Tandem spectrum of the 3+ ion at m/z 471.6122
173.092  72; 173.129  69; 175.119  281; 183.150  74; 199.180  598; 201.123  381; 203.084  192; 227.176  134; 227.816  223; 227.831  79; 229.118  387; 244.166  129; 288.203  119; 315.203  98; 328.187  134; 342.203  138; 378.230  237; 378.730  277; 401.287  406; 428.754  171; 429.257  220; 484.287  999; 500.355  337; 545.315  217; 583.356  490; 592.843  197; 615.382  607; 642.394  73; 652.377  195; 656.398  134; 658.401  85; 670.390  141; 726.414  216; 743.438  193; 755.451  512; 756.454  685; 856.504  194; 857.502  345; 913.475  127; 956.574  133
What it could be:
1. RLVDVSQDVIIR (prob. 99%)
Theoretical neutral mass: 1411.8147 Da
Precursor error: +0.0 ppm
Explained intensity: 42%
Bond coverage: 8 of 11
Observed mass: 1411.815 Da
Order taken from the database: R1-D4
Interpreted peaks: b4 (484.287); y5 (615.382); b5 (583.356); y3 (401.287); y4 (500.355); y1 (175.119); y6-NH3 (726.414); b6-H2O (652.377); y6 (743.438); b6 (670.390); int(LVD) (328.187); b8 (913.475); y2 (288.203); a6 (642.394)

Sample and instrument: Recorded for this sample: material: bacterial colonies isolated from retail chicken meat; medium: selective agar, microaerobic, 37 °C; extract: whole-cell lysate, in-gel trypsin digest. Digested with trypsin. The instrument in this experiment was Orbitrap Exploris 240.